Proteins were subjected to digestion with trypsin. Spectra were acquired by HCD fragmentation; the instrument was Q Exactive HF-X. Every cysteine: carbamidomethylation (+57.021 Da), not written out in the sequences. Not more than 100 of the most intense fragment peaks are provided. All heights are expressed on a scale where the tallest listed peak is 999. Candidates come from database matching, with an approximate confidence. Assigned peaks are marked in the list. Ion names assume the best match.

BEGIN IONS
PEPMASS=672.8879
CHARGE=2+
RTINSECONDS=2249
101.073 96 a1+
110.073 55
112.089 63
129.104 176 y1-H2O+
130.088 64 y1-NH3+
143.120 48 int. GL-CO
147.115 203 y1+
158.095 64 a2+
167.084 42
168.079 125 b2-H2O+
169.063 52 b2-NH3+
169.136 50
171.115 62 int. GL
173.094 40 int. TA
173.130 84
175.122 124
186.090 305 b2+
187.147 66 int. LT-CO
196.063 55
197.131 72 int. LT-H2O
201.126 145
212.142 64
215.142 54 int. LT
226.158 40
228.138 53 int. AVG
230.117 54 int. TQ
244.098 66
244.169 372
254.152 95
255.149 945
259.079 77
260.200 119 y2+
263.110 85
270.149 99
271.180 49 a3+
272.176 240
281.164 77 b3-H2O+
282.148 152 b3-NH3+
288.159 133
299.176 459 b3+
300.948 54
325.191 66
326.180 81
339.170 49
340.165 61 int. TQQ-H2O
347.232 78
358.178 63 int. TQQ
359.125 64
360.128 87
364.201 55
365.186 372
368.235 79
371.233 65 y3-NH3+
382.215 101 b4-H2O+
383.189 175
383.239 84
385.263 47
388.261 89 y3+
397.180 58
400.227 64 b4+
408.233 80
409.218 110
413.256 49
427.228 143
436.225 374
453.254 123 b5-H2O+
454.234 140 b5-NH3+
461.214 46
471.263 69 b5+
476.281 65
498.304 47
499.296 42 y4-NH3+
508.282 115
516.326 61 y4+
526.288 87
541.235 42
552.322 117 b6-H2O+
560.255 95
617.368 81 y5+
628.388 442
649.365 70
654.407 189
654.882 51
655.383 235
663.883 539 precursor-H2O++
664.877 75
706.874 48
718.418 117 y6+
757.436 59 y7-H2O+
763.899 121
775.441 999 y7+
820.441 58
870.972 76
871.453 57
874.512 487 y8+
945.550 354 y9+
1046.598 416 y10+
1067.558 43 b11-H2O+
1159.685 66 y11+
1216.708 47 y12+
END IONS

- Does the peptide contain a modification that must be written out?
  No reportable modification.

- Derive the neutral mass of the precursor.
  A neutral mass of 1343.761 Da follows from (m/z − 1.00728) × 2.

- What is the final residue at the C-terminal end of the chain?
  Lysine, symbol K.

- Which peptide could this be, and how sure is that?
  QGLTAVGTTQQLK
How sure: very high

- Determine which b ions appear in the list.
  b2, b3, b4 and b5.

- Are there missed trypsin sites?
  No site was missed.

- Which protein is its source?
  3-dehydroquinate synthase (aroB, A0A7Z8D056, Carnobacterium divergens), residues 280 to 292.